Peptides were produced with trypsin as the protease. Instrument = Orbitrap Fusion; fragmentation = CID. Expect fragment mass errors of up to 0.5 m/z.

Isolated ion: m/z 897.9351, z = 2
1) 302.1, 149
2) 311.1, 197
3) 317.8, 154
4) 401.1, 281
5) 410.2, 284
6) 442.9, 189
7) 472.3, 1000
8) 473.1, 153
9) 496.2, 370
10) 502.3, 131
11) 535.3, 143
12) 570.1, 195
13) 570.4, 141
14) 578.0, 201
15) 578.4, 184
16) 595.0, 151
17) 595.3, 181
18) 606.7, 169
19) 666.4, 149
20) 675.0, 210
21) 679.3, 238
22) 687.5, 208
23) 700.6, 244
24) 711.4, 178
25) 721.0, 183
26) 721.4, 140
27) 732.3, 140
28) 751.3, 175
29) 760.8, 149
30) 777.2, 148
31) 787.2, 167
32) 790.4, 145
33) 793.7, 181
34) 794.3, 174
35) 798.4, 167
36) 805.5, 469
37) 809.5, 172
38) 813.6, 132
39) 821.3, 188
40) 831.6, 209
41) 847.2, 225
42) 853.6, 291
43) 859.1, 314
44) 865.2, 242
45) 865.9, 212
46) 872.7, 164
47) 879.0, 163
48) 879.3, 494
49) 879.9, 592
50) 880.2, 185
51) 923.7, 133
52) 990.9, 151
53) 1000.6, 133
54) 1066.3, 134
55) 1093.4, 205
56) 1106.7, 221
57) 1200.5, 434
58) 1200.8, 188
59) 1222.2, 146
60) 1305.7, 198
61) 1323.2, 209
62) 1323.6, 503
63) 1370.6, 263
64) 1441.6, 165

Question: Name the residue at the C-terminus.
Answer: R (arginine).

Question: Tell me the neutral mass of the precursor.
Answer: The expression (m/z − 1.00728) × 2 evaluates to 1793.856 Da.

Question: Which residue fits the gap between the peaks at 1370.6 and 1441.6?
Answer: The match is alanine (A): gap 71.0, residue mass 71.0.

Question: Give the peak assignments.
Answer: {"472.3": "y4", "687.5": "y6", "1200.5": "y11", "1370.6": "y13", "1441.6": "y14", "721.4": "y14^2", "805.5": "y16^2", "496.2": "b6", "595.3": "b7", "666.4": "b8", "794.3": "b9", "1323.6": "b14", "473.1": "y4 M+1"}

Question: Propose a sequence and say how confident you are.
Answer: GQPAAAVAQQDASQPAER, 99%

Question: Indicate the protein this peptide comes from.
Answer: RRM domain-containing protein (AB1Y20_018091, A0AB34JNN1), residues 248 to 265.

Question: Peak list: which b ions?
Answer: b6, b7, b8, b9 and b14.

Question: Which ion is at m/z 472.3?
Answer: The ion observed at m/z 472.3 is y4. It represents the last 4 residues (PAER), charge 1+.

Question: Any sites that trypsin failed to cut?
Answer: The peptide contains none.